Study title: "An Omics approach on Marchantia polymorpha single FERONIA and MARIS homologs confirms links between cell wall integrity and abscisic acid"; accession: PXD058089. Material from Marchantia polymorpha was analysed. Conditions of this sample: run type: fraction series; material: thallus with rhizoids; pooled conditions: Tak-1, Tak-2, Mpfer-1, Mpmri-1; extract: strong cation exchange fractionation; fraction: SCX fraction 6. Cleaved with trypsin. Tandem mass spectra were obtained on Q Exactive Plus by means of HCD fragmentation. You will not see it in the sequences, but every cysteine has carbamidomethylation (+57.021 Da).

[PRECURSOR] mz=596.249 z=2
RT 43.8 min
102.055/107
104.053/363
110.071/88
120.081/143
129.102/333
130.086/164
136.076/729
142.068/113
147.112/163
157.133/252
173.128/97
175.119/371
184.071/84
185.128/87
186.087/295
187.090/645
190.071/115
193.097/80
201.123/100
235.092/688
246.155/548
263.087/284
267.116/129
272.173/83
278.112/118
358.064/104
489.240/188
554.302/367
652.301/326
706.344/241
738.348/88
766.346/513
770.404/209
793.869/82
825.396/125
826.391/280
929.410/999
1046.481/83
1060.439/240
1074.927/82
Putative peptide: MMYNYQDAR [99%]
Modifications: none
Calculated mass: 1190.4849 Da
Cleavages seen: 7 of 8
Precursor neutral mass: 1190.483 Da
Order not fixed by the main ion series: Q6-D7
Peak annotations:
104.053 imm. M
136.076 imm. Y
175.119 y1
235.092 a2
246.155 y2
263.087 b2
278.112 YN internal
489.240 y4
652.301 y5
766.346 y6
929.410 y7
1060.439 y8